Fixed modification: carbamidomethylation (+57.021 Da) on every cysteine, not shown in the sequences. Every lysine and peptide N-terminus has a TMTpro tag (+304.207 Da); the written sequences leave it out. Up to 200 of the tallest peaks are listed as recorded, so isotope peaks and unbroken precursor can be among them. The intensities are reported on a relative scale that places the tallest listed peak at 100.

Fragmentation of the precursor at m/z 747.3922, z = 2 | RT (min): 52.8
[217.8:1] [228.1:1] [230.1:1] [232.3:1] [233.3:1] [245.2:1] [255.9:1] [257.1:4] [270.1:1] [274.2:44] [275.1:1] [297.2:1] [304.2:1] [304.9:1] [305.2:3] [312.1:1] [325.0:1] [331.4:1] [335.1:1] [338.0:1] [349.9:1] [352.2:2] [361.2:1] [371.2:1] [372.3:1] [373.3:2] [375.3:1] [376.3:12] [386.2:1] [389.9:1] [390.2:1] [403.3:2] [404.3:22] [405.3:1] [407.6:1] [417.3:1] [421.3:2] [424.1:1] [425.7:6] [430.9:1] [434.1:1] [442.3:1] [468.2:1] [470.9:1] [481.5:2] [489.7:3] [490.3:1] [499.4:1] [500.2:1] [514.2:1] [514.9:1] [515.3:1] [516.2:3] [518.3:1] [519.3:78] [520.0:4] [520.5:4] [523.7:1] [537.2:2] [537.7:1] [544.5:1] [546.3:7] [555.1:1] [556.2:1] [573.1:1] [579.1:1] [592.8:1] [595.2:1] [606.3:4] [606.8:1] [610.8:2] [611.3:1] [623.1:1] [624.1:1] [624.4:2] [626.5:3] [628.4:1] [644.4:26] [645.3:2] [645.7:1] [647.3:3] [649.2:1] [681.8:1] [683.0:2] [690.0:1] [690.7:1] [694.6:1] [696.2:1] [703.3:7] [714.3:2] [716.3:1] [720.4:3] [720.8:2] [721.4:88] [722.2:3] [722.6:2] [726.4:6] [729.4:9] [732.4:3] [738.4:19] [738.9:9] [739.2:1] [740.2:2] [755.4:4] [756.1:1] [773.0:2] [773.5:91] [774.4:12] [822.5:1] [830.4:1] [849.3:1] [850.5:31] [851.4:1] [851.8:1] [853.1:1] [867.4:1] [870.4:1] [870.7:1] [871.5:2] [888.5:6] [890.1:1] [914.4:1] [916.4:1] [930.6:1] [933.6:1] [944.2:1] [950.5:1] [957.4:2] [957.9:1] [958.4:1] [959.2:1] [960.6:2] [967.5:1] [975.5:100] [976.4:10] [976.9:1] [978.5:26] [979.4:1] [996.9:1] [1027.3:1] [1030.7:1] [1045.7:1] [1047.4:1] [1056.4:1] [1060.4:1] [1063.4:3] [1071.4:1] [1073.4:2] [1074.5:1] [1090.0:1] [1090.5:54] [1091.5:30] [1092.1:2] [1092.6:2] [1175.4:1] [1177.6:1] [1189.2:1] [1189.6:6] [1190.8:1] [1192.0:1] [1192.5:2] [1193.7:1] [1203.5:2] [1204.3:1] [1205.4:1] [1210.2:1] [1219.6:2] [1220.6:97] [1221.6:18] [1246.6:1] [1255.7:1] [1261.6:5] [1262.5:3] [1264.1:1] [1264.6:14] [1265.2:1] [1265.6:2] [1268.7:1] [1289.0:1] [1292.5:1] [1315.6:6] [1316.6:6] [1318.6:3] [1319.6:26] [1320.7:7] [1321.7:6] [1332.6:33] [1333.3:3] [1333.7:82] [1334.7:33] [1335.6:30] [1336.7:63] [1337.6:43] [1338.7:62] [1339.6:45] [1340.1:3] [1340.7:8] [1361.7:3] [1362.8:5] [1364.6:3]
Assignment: VDSDEQIEVR - 0.99
Mods: only the fixed ones | Calculated mass: 1492.7694 Da | Mass error: +0.3 ppm | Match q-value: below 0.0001 | From protein: methylmalonyl-CoA mutase (KY5_0406, A0A291Q1Q7) | Species: Streptomyces formicae | Measured neutral mass: 1492.770 Da | Order not shown by the fragments: none
Marked peaks:
y2 274.2
y3 403.3
y4 516.2
y5 644.4
y6 773.5
y7 888.5
y8 975.5
y9 1090.5
b1 404.3
b2 519.3
b3 606.3
b4 721.4
b5 850.5
b6 978.5
b8 1220.6
b9 1319.6
y2-NH3 257.1
y5-H2O 626.5
y6-H2O 755.4
b4-H2O 703.3
a1 376.3
prec-H2O^2 738.4
b1 iso1 405.3
y5 iso1 645.3
y6 iso1 774.4
b5 iso1 851.4
y8 iso1 976.4
b6 iso1 979.4
b8 iso1 1221.6
b9 iso1 1320.7

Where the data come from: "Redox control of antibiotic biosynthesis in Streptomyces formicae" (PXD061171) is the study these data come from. Organism of origin: Streptomyces formicae. Sample details: material: whole-cell biomass; medium: SFM agar; time: 5 days growth. Proteolytic enzyme: trypsin. MS instrument: Orbitrap Eclipse | fragmentation: CID. Low-resolution MS/MS; allow 0.5 m/z on fragment masses.